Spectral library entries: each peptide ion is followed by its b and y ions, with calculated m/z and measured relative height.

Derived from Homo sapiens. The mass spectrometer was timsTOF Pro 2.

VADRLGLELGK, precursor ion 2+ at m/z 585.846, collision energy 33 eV
mz:442.24 int:53 [b4+], mz:446.26 int:100 [y4+], mz:555.32 int:93 [b5+], mz:612.35 int:26 [b6+], mz:616.37 int:67 [y6+],
mz:725.43 int:47 [b7+], mz:729.45 int:67 [y7+], mz:854.47 int:77 [b8+], mz:885.55 int:53 [y8+], mz:967.56 int:45 [b9+],
mz:1000.58 int:98 [y9+], mz:1024.58 int:69 [b10+], mz:1071.62 int:64 [y10+]

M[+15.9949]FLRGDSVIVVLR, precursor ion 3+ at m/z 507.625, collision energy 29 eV
mz:288.20 int:77 [y2+], mz:295.11 int:45 [b2+], mz:387.27 int:75 [y3+], mz:412.19 int:100 [b7++], mz:461.73 int:87 [b8++],
mz:486.34 int:100 [y4+], mz:564.30 int:52 [b4+], mz:599.42 int:98 [y5+], mz:613.88 int:51 [y11++], mz:621.32 int:58 [b5+],
mz:687.42 int:54 [y12++], mz:698.49 int:69 [y6+], mz:736.34 int:62 [b6+], mz:785.52 int:59 [y7+], mz:823.38 int:31 [b7+],
mz:922.45 int:75 [b8+], mz:1035.53 int:23 [b9+], mz:1134.60 int:42 [b10+]

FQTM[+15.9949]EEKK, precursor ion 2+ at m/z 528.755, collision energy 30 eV
mz:275.21 int:100 [y2+], mz:276.13 int:70 [b2+], mz:377.18 int:46 [b3+], mz:533.29 int:92 [y4+], mz:680.33 int:53 [y5+],
mz:781.38 int:86 [y6+], mz:909.43 int:44 [y7+], mz:910.40 int:57 [b7+]

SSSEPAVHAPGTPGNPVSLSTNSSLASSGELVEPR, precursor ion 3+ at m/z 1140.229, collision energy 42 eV
mz:401.21 int:46 [y3+], mz:500.28 int:42 [y4+], mz:658.30 int:16 [b7+], mz:723.37 int:14 [y14++], mz:799.43 int:100 [y7+],
mz:866.40 int:52 [b9+], mz:893.44 int:44 [b19++], mz:973.49 int:46 [y9+], mz:987.48 int:46 [b21++], mz:1044.50 int:37 [b22++],
mz:1149.58 int:16 [y23++], mz:1157.62 int:75 [y11+], mz:1223.60 int:44 [b26++], mz:1574.26 int:24 [b33++]

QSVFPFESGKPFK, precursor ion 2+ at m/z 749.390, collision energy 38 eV
mz:315.17 int:63 [b3+], mz:391.23 int:100 [y3+], mz:462.23 int:79 [b4+], mz:576.35 int:48 [y5+], mz:663.38 int:65 [y6+],
mz:792.43 int:36 [y7+], mz:835.40 int:42 [b7+], mz:939.49 int:64 [y8+], mz:1036.55 int:35 [y9+], mz:1183.61 int:67 [y10+],
mz:1282.68 int:52 [y11+]

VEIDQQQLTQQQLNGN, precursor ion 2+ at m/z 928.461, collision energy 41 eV
mz:229.12 int:67 [b2+], mz:304.13 int:72 [y3+], mz:417.21 int:29 [y4+], mz:457.23 int:75 [b4+], mz:545.27 int:62 [y5+],
mz:585.29 int:50 [b5+], mz:673.33 int:52 [y6+], mz:713.35 int:37 [b6+], mz:801.38 int:37 [y7+], mz:841.41 int:65 [b7+],
mz:902.43 int:50 [y8+], mz:954.49 int:74 [b8+], mz:1015.52 int:17 [y9+], mz:1055.54 int:29 [b9+], mz:1143.58 int:36 [y10+],
mz:1183.60 int:35 [b10+], mz:1271.63 int:74 [y11+], mz:1311.65 int:55 [b11+], mz:1439.71 int:100 [b12+], mz:1514.72 int:73 [y13+],
mz:1552.80 int:60 [b13+]

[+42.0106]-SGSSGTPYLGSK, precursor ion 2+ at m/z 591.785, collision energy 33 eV
mz:291.17 int:52 [y3+], mz:404.25 int:52 [y4+], mz:519.20 int:67 [b6+], mz:664.37 int:100 [y6+], mz:765.41 int:27 [y7+],
mz:822.44 int:20 [y8+], mz:909.47 int:58 [y9+], mz:996.50 int:48 [y10+]

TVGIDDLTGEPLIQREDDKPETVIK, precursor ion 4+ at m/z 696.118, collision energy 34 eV
mz:258.14 int:100 [b3+], mz:371.23 int:51 [b4+], mz:460.31 int:48 [y4+], mz:486.26 int:5 [b5+], mz:601.28 int:44 [b6+],
mz:686.41 int:63 [y6+], mz:785.93 int:63 [y13++], mz:814.50 int:42 [y7+], mz:815.41 int:42 [b8+], mz:842.47 int:84 [y14++],
mz:890.99 int:98 [y15++], mz:984.03 int:61 [y17++], mz:984.48 int:64 [b18++], mz:1034.55 int:64 [y18++], mz:1091.09 int:41 [y19++],
mz:1148.61 int:81 [y20++], mz:1206.12 int:69 [y21++]

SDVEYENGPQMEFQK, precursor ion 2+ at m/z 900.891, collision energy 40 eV
mz:431.18 int:53 [b4+], mz:551.28 int:100 [y4+], mz:594.24 int:78 [b5+], mz:810.38 int:73 [y6+], mz:907.43 int:26 [y7+],
mz:964.46 int:68 [y8+], mz:1207.54 int:38 [y10+], mz:1379.54 int:35 [b12+]

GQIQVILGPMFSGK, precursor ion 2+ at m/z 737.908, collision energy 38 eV
mz:291.17 int:32 [y3+], mz:299.17 int:34 [b3+], mz:427.23 int:15 [b4+], mz:438.23 int:24 [y4+], mz:526.30 int:28 [b5+],
mz:639.38 int:21 [b6+], mz:666.33 int:28 [y6+], mz:723.35 int:100 [y7+], mz:752.47 int:31 [b7+], mz:809.49 int:44 [b8+],
mz:836.43 int:18 [y8+], mz:949.52 int:34 [y9+], mz:1048.59 int:15 [y10+], mz:1176.64 int:11 [y11+], mz:1184.65 int:11 [b11+]

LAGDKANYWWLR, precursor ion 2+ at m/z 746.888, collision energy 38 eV
mz:474.28 int:100 [y3+], mz:485.27 int:63 [b5+], mz:556.31 int:50 [b6+], mz:660.36 int:28 [y4+], mz:670.35 int:64 [b7+],
mz:937.47 int:46 [y6+], mz:1008.51 int:62 [y7+], mz:1136.60 int:17 [y8+], mz:1205.57 int:34 [b10+], mz:1308.65 int:63 [y10+]